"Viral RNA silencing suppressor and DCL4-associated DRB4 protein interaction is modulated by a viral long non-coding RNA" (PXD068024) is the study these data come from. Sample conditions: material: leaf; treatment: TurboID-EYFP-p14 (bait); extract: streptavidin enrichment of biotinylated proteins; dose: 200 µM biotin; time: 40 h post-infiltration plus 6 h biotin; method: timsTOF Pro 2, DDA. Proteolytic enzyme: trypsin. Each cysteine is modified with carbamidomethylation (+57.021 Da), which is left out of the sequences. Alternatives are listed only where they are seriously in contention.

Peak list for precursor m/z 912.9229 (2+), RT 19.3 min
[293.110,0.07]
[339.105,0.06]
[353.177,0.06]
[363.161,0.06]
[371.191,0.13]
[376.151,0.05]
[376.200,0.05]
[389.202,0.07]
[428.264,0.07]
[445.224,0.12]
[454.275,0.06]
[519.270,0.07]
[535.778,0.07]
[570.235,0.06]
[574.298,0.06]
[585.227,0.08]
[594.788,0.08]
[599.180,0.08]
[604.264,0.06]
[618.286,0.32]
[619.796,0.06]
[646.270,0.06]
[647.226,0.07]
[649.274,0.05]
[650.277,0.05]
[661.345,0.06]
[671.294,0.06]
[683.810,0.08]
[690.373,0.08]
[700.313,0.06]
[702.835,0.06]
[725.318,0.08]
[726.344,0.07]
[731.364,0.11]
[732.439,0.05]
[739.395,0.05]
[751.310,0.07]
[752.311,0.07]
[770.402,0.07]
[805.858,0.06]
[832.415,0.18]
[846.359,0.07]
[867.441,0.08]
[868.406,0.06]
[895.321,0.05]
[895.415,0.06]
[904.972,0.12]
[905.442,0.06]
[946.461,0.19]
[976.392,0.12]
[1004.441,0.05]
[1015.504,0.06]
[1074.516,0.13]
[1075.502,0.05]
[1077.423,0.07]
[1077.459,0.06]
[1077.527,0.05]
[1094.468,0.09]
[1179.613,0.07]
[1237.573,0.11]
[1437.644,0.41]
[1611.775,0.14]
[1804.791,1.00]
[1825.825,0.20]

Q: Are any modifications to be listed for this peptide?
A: None.

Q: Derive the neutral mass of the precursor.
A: 1823.831 Da, from (m/z − 1.00728) × 2.

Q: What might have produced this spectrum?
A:
1) TLEDEYQNTLQDEAR, probability 0.99

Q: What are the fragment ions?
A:
b5-H2O: 570.235
y5: 618.286
y11^2: 683.810
y6: 731.364
b6: 751.310
y13^2: 805.858
y7: 832.415
y8: 946.461
b8-NH3: 976.392
y9: 1074.516
b9-NH3: 1077.423
b9: 1094.468
y10: 1237.573

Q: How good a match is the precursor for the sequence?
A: The calculated value is m/z 912.9160, and the resulting error is +7.6 ppm.

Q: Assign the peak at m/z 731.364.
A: m/z 731.364: y6, the last 6 residues (LQDEAR), charge 1+.

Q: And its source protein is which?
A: Structural maintenance of chromosomes protein (LOC104247532, A0A1U7YCM6, Nicotiana sylvestris), residues 896 to 910 (not unique: other genes encoding it, 1).